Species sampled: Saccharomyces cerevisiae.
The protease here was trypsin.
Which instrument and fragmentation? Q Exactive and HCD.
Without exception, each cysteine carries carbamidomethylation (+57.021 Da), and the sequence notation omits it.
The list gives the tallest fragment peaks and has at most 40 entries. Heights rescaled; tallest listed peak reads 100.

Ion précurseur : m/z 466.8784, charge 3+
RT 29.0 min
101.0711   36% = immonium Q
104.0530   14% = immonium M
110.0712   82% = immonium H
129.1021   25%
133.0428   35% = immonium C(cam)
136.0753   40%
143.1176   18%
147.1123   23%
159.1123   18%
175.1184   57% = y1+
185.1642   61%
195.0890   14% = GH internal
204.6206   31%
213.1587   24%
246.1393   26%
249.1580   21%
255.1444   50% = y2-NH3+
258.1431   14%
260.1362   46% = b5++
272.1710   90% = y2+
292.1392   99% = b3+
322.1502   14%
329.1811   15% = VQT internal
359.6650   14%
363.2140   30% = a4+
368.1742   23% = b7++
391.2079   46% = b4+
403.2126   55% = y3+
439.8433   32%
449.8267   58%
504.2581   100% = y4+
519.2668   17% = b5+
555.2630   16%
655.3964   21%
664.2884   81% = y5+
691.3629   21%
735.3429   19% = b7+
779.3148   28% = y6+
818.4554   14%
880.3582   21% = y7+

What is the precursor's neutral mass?
The value is 1397.613 Da, the product of (m/z − 1.00728) and 3.

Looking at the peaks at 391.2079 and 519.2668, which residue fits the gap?
Measured gap 128.0589 versus residue mass 128.0586: a match to glutamine (Q).

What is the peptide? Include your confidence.
PGHVQTDCTMPR, 0.99